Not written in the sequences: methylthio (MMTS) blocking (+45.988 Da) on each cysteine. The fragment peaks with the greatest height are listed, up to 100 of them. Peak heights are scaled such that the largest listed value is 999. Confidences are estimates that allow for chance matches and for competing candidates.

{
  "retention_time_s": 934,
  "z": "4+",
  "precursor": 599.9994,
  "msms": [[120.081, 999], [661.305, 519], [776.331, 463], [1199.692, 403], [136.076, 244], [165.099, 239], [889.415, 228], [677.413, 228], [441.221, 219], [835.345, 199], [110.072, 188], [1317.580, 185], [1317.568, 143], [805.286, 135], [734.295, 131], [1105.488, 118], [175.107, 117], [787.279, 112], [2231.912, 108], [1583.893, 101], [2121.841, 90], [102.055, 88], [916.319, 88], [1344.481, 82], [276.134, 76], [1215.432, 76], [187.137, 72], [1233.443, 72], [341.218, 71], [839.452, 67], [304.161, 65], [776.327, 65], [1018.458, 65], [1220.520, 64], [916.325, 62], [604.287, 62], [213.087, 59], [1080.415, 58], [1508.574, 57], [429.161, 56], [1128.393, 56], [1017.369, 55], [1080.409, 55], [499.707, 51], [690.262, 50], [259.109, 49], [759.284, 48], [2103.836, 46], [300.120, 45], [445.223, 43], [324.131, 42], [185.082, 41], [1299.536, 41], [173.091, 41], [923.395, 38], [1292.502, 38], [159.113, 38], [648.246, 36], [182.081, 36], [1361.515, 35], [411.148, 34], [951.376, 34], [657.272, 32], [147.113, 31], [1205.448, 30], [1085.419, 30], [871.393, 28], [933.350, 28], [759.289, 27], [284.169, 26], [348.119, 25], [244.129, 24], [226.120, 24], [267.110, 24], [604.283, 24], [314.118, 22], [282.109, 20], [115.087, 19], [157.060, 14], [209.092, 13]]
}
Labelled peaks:
| m/z | ion |
|---|---|
| 102.06 | imm. E |
| 110.07 | imm. H |
| 120.08 | imm. F |
| 136.08 | imm. Y |
| 213.09 | internal-PD |
| 259.11 | b2-NH3 |
| 267.11 | internal-HE |
| 276.13 | b2 |
| 282.11 | internal-PDS-H2O |
| 300.12 | internal-PDS |
| 304.16 | y2 |
| 324.13 | internal-GHE |
| 429.16 | internal-EPDS |
| 441.22 | y3 |
| 604.28 | y4 |
| 657.27 | internal-PDSELD |
| 661.31 | y5 |
| 690.26 | b12++ |
| 776.33 | y6 |
| 889.42 | y7 |
| 933.35 | b8-H2O |
| 951.38 | b8 |
| 1018.46 | y8 |
| 1080.42 | b9 |
| 1105.49 | y9 |
| 1220.52 | y10 |
| 1292.50 | b11 |
| 1317.57 | y11 |
| 1361.52 | b12-H2O |
| 1508.57 | b13 |
| 2103.84 | y18-H2O |
| 2121.84 | y18 |
| 2231.91 | y19-H2O |
First choice: FQDNDHGHEPDSELDGYHER
Reliability: 0.99
Alternatives: none close
Mods: none
Elemental formula: C100H137N31O39
Precursor error: -0.2 ppm
Intensity explained: 56%
Backbone bonds with an ion: 12 of 19
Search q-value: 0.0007
Observed mass: 2395.968 Da
Stretches of unproven order: F1-Q2, D3-H8, E19-R20

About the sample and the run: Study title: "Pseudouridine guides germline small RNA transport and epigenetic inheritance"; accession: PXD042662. The sample under study is from Arabidopsis thaliana. Experimental condition: extract: anti-GFP immunoprecipitation. Protein digestion was performed with trypsin. Acquisition was done on Orbitrap Exploris 480.